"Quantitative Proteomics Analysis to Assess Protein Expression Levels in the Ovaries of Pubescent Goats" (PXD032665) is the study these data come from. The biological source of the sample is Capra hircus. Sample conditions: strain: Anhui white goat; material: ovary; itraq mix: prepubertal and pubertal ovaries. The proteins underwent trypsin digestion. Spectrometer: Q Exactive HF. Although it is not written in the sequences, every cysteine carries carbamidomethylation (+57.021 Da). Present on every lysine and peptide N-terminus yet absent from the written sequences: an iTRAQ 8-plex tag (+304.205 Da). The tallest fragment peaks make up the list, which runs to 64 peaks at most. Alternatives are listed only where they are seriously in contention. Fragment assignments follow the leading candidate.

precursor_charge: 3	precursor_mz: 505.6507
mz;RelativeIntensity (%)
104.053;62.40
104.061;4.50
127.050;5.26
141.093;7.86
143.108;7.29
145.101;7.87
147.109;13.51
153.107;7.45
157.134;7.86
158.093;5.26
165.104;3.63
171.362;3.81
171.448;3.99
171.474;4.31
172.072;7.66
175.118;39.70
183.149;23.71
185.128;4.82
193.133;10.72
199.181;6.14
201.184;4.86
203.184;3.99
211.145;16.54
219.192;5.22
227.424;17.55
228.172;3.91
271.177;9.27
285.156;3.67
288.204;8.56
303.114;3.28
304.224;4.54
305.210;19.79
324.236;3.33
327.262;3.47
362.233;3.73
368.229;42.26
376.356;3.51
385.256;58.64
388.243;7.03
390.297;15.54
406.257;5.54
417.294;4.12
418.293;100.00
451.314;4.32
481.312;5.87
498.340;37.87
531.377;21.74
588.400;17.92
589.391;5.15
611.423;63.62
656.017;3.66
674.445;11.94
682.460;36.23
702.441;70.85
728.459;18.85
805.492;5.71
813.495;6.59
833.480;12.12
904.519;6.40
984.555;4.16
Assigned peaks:
y1 +R	175.118
y2 +I	288.204
y3 +P	385.256
y3^2	193.133
y4 +L	498.340
y5 +L	611.423
y6 +A	682.460
y7 +M	813.495
y9 +GN	984.555
b1 +L	418.293
b2 +I	531.377
b3 +G	588.400
b4 +N	702.441
b5 +M	833.480
b6 +A	904.519
y1-NH3	158.093
y2-NH3	271.177
y3-NH3	368.229
y4-NH3	481.312
a1	390.297
a4	674.445
a5	805.492
internal-AL-CO	157.134
internal-GN	172.072
internal-LP-CO	183.149
internal-AL	185.128
internal-LP	211.145
internal-IGN	285.156
immonium M	104.053
cleaved tag	305.210
Peptide: LIGNMALLPIR 99%
Elemental formula: C62[13C]7H123N18[15N]O16S
Theoretical neutral mass: 1513.9321 Da
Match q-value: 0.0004
Measured neutral mass: 1513.930 Da
Order taken from the database: none